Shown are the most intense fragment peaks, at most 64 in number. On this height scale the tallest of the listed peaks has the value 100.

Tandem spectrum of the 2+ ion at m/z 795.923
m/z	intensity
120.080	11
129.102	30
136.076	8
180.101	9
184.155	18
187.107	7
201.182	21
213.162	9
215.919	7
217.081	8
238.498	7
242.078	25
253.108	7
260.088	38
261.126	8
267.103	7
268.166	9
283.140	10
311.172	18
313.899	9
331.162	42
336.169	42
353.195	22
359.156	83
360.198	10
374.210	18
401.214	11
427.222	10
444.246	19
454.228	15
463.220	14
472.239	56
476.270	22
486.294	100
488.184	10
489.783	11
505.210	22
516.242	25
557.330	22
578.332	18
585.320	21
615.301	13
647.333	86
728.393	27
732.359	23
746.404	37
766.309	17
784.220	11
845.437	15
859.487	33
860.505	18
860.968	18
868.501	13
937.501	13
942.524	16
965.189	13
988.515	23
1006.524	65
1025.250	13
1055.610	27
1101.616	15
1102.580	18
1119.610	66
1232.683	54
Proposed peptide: GSDVIIM[+15.9949]LVGNKTDL
Match confidence: confident
Also possible: n/a
Modifications: oxidation on M7
Monoisotopic mass: 1589.8335 Da
Bond coverage: 8 of 14
Precursor neutral mass: 1589.831 Da
Order not shown by the fragments: G1-D3, G10-N11, K12-L15
Explained peaks: 647.333 [y6], 359.156 [b4], 1119.610 [y10], 1006.524 [y9], 472.239 [b5], 1232.683 [y11], 331.162 [a4], 260.088 [b3], 746.404 [y7], 859.487 [y8], 728.393 [y7-H2O], 1055.610 [y10-CH4SO], 242.078 [b3-H2O], 732.359 [b7], 988.515 [y9-H2O], 557.330 [a6], 476.270 [y4], 585.320 [b6], 444.246 [a5], 374.210 [int. IIM[+15.9949]], 1102.580 [y10-NH3], 942.524 [y9-CH4SO], 845.437 [b8], 454.228 [b5-H2O], 401.214 [int. GNKT], 217.081 [int. TD], 261.126 [int. IM[+15.9949]]

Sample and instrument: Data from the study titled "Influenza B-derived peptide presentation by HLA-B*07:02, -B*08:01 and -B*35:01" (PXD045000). Sample organism: Homo sapiens. Experimental condition: strain: C1R.B*07:02; material: B-lymphoblastoid cells; genotype: transfected with HLA-B*07:02; treatment: uninfected; extract: HLA class I peptides immunopurified with W6/32 antibody; fraction: pool 7. The peptides were measured without protease digestion. Which instrument? Q Exactive.